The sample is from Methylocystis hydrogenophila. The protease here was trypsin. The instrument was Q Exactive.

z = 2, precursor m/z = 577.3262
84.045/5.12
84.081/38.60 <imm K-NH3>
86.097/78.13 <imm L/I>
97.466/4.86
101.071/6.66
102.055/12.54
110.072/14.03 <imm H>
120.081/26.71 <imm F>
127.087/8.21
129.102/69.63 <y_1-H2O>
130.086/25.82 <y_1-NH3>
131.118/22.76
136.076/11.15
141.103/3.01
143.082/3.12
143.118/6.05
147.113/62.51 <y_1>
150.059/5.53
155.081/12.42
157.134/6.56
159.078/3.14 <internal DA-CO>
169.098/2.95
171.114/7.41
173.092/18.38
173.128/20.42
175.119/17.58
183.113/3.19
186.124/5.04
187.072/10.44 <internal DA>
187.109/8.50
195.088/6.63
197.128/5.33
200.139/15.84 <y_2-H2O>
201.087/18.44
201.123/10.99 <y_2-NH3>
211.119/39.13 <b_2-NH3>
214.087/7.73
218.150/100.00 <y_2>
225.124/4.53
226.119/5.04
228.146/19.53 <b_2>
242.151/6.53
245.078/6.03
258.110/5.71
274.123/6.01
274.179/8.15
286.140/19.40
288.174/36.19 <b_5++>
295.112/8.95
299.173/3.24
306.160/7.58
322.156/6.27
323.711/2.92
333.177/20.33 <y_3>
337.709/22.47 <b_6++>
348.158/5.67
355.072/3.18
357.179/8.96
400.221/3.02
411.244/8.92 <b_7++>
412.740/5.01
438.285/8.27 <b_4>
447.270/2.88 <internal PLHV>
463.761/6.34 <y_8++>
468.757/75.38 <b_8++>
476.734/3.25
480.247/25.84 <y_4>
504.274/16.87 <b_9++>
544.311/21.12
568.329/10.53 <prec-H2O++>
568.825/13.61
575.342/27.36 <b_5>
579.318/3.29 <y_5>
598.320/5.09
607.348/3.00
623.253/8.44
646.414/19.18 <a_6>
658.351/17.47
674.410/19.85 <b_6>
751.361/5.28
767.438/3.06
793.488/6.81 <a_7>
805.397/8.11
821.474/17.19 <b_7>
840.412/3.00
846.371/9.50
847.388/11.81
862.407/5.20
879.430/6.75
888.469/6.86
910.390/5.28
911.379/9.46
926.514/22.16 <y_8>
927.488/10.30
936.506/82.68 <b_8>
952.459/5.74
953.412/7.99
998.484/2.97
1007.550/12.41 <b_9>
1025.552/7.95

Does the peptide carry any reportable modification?
No modification to report.

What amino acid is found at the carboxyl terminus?
Lysine, i.e. K.

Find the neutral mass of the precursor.
Applying (m/z − 1.00728) × 2 yields 1152.638 Da.

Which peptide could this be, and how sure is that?
* ARPLHVFDAK (confidence 99%)

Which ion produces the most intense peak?
Peak m/z 218.150 -> y_2: the last 2 residues (AK), charge 1+.

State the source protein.
Phenylalanine--tRNA ligase beta subunit (pheT, A0A9W6GSD9, Methylocystis echinoides), residues 265 to 274 (other genes whose proteins hold it: 1).